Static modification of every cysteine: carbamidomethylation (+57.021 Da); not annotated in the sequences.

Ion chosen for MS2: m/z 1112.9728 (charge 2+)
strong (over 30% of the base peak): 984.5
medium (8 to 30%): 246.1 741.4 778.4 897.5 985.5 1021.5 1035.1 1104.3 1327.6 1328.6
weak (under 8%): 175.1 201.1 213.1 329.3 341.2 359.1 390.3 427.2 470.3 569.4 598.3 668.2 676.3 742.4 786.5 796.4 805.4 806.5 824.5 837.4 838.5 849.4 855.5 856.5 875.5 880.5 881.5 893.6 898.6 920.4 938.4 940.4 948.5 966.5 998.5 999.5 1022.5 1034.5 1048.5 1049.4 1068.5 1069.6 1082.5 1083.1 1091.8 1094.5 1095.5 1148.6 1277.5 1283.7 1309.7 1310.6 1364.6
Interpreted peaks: y1 +R 175.1 | y4 +TGG 390.3 | y7 +SAQ 676.3 | y8 +E 805.4 | y13 1364.6 | b2 +MN 246.1 | b3 +L 359.1 | b3-H2O 341.2 | b5-NH3 569.4 | parent-H2O++ 1104.3 | y8 isotope 806.5
Match: MNLLNDCSEVEDESAQTGGR
Match probability: 90%
Elemental formula: C86H141N27O38S2 | Mass error: -2.8 ppm | Intensity explained: 13% | Bond coverage: 7 of 19 | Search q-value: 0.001 | From protein: Neurofibromin (NF1, P21359) | Position in protein: 1111-1130 | Precursor neutral mass: 2223.931 Da | Peptide ends: one end was not made by the enzyme | Residues whose order the peaks leave open: M1-N2, L4-C7, S8-D12, S14-Q16, T17-G19

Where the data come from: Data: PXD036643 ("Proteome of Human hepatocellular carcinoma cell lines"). The biological source of the sample is Homo sapiens. The sample: run type: fraction series; strain: HCCLM3; material: cultured cells; health: hepatocellular carcinoma; medium: DMEM with 10% fetal bovine serum; extract: whole-cell lysate tryptic peptides, high-pH reversed-phase fractionated; fraction: 1. The enzyme used for digestion was trypsin. MS instrument: Q Exactive HF | fragmentation: HCD. Low-resolution MS/MS; allow 0.5 m/z on fragment masses.